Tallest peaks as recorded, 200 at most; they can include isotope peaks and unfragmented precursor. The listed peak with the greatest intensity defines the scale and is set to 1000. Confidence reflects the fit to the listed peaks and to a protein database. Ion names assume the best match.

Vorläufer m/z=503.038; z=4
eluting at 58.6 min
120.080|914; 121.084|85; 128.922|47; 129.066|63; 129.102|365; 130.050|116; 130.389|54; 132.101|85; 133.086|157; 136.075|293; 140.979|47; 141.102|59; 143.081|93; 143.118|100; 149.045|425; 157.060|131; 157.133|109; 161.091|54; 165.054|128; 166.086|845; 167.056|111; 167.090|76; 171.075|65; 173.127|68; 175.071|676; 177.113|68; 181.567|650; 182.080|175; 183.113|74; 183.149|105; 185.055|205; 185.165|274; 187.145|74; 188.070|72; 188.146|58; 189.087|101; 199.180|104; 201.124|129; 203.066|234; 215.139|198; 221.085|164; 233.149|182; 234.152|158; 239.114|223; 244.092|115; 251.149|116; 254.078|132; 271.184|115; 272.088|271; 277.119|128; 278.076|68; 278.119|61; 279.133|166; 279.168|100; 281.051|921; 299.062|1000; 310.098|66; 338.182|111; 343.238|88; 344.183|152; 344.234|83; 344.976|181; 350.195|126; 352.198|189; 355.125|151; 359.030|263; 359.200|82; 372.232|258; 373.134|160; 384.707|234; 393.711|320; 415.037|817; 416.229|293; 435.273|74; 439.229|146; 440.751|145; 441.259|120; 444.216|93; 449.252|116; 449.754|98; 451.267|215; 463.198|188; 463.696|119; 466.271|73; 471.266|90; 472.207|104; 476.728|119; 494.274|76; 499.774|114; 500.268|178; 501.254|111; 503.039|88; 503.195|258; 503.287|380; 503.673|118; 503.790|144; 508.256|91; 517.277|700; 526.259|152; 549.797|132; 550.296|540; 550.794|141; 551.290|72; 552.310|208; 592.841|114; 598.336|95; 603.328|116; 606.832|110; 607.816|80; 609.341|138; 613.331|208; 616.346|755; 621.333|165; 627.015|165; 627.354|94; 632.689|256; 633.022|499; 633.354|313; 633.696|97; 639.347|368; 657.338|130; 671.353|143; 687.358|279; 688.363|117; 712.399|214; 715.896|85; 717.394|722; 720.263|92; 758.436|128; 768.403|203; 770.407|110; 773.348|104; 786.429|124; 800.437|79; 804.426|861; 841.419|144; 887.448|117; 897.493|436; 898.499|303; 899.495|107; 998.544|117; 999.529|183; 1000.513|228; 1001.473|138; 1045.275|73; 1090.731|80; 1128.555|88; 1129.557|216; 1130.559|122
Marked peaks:
| m/z | ion |
|---|---|
| 166.086 | y1+ |
| 279.168 | y2+ |
| 435.273 | y3+ |
| 550.296 | y4+ |
| 687.358 | y5+ |
| 344.183 | y5++ |
| 800.437 | y6+ |
| 897.493 | y7+ |
| 449.252 | y7++ |
| 998.544 | y8+ |
| 499.774 | y8++ |
| 632.689 | y16+++ |
| 770.407 | b7+ |
| 440.751 | b8-H2O++ |
| 157.133 | a2+ |
| 503.039 | precursor++++ |
| 120.080 | immonium F |
| 121.084 | immonium F isotope |
| 167.090 | y1+ isotope |
| 449.754 | y7++ isotope |
| 633.022 | y16+++ isotope |
| 633.354 | y16+++ 2nd isotope |
| 688.363 | y5+ isotope |
| 898.499 | y7+ isotope |
| 899.495 | y7+ 2nd isotope |
Proposed peptide: IANRVTDKLTPIHDRIF - confident
Mods: none
Chemical formula: C90H149N27O25
Matched intensity: 20%
Cleavages seen: 10 of 16
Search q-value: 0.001
Protein match: Proteasome subunit beta type-6 (PSMB6, P28072)
Position in protein: 60-76
Organism: Homo sapiens
Neutral mass: 2008.123 Da
Order not fixed by the main ion series: A2-D7, K8-L9

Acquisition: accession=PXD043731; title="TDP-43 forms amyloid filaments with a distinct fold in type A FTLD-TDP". The specimen is from Homo sapiens. Proteolytic enzyme: chymotrypsin. These are HCD spectra acquired on Orbitrap Eclipse.